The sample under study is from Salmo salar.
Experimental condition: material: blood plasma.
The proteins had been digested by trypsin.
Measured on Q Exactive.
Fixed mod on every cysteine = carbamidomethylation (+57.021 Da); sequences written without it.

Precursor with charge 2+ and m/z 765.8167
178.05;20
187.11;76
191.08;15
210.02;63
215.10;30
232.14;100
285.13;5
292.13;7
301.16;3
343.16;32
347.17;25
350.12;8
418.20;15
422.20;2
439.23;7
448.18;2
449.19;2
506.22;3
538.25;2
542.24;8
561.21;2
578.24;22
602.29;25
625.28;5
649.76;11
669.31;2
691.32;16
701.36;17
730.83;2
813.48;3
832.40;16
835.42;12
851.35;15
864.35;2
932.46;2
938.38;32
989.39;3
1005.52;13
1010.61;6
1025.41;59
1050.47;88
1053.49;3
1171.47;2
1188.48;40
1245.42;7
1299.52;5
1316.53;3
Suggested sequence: DVQYSSCLCAN[Deamidated]GR
Certainty: confident, 99%
Alternatives: none
Chemical formula: C60H95N19O24S2
Intensity explained: 58%
Peak assignments: 232.14 is y2+; 347.17 is y3+; 418.20 is y4+; 578.24 is y5+; 691.32 is y6+; 851.35 is y7+; 938.38 is y8+; 1025.41 is y9+; 1188.48 is y10+; 1316.53 is y11+; 215.10 is b2+; 343.16 is b3+; 506.22 is b4+; 561.21 is y5-NH3+; 649.76 is y11-H2O++; 187.11 is a2+; 292.13 is QY internal